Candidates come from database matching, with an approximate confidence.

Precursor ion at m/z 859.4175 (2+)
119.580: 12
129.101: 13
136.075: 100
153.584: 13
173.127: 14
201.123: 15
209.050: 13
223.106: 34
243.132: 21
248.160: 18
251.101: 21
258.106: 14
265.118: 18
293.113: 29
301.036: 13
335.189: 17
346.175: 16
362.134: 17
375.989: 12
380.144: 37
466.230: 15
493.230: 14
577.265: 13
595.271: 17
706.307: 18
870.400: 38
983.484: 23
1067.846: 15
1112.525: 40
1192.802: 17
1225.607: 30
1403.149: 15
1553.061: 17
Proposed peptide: ISYELELFQEMSTK
Probability: 99%
Next best: none close
Precursor mass error: -4.4 ppm | Bond coverage: 9 of 13 | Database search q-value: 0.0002 | From protein: Chlorite dismutase (cld2, A0A0K2GDB5)
Assigned peaks:
- y1-H2O, 129.10
- imm Y, 136.08
- a2, 173.13
- b2, 201.12
- int(SY-CO), 223.11
- int(EL), 243.13
- y2, 248.16
- int(SY), 251.10
- int(QE), 258.11
- int(YE-CO), 265.12
- int(YE), 293.11
- y3, 335.19
- b3-H2O, 346.18
- int(SYE-H2O), 362.13
- int(SYE), 380.14
- y4, 466.23
- b4, 493.23
- y5-H2O, 577.27
- y5, 595.27
- y6-NH3, 706.31
- y7, 870.40
- y8, 983.48
- y9, 1112.53
- y10, 1225.61

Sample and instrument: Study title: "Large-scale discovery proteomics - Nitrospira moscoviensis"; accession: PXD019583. Taxonomy: Nitrospira moscoviensis. Recorded for this sample: run type: fraction series; strain: M-1; genome: NZ_CP011801.1; material: cells; medium: NOB mineral salts medium with nitrite; setting: membrane bioreactor, steady state; extract: soluble protein fraction, high pH reversed-phase fractionated; fraction: high pH fraction 2. Enzymatic digestion was performed using trypsin. Acquisition was done on Q Exactive.